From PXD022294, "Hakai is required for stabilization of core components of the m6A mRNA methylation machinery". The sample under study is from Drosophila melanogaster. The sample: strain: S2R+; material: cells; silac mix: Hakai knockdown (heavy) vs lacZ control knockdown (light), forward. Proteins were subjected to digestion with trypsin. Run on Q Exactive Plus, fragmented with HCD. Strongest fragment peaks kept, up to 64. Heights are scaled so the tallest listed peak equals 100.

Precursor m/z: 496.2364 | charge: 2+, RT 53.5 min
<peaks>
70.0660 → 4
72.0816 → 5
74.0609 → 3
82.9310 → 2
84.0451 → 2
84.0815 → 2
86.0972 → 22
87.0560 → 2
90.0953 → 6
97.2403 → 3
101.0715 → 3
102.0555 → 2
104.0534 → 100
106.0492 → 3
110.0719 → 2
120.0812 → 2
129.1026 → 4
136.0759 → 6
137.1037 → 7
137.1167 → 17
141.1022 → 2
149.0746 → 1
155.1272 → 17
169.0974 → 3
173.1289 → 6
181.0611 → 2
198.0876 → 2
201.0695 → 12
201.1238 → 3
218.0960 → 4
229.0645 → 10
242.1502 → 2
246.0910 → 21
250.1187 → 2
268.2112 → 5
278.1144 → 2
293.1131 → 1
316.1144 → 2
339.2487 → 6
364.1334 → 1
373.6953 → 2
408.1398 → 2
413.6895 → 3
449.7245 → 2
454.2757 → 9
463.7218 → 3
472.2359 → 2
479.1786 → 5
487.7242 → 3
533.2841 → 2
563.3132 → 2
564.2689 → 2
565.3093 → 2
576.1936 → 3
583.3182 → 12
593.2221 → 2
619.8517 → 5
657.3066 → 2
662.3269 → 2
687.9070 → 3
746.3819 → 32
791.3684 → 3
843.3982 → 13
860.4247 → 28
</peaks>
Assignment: MNYEDAIK(+8) (99%)
Modified residues: a heavy SILAC label on K8
Molecular formula: C36[13C]6H66N8[15N]2O15S
Theoretical neutral mass: 990.4572 Da
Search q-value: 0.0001
Measured neutral mass: 990.458 Da
Fragment ions:
| m/z | ion |
|---|---|
| 155.1272 | y1 +K(+8) |
| 268.2112 | y2 +I |
| 339.2487 | y3 +A |
| 454.2757 | y4 +D |
| 583.3182 | y5 +E |
| 746.3819 | y6 +Y |
| 373.6953 | y6(2+) |
| 860.4247 | y7 +N |
| 246.0910 | b2 +MN |
| 137.1167 | y1-H2O |
| 565.3093 | y5-H2O |
| 843.3982 | y7-NH3 |
| 229.0645 | b2-NH3 |
| 218.0960 | a2 |
| 487.7242 | prec-NH3(2+) |
| 250.1187 | internal NY-CO |
| 278.1144 | internal NY |
| 293.1131 | internal YE |
| 316.1144 | internal EDA |
| 408.1398 | internal YED |
| 479.1786 | internal YEDA |
| 84.0451 | Imm-E-H2O |
| 86.0972 | Imm-L/I |
| 87.0560 | Imm-N |
| 102.0555 | Imm-E |
| 104.0534 | Imm-M |
| 136.0759 | Imm-Y |